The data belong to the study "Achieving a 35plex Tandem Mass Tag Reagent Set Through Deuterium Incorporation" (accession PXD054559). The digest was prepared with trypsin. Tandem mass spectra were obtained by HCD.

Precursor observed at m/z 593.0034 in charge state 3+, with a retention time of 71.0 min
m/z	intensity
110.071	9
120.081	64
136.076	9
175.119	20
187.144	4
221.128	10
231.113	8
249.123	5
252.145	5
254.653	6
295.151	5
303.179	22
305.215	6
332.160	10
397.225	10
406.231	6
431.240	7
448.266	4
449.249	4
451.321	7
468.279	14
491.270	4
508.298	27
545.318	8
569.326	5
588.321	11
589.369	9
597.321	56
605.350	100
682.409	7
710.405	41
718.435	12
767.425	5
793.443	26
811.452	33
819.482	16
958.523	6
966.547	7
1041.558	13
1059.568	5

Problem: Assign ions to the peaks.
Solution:
175.12 y1 +R
508.30 y4 +PVH
254.65 y4++
605.35 y5 +P
303.18 y5++
718.44 y6 +L
819.48 y7 +T
966.55 y8 +F
468.28 b1 +(tmtpro)-Y
597.32 b2 +E
710.41 b3 +I
811.45 b4 +T
958.52 b5 +F
1059.57 b6 +T
295.15 y2-NH3
491.27 y4-NH3
588.32 y5-NH3
793.44 b4-H2O
1041.56 b6-H2O
569.33 a2
682.41 a3
221.13 internal TF-CO
231.11 internal TF-H2O
249.12 internal TF
431.24 internal PPVH
110.07 imm(H)
120.08 imm(F)
136.08 imm(Y)
305.22 tag ion

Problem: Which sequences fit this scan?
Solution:
1. (tmtpro)-YEITFTLPPVHR | 99%

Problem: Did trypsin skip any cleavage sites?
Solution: Count: 0.

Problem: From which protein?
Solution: Adipose-secreted signaling protein (ADISSP, Q9GZN8), residues 64 to 75.

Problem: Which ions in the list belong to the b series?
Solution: b1, b2, b3, b4, b5 and b6.

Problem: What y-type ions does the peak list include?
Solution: y1, y4, y5, y6, y7 and y8.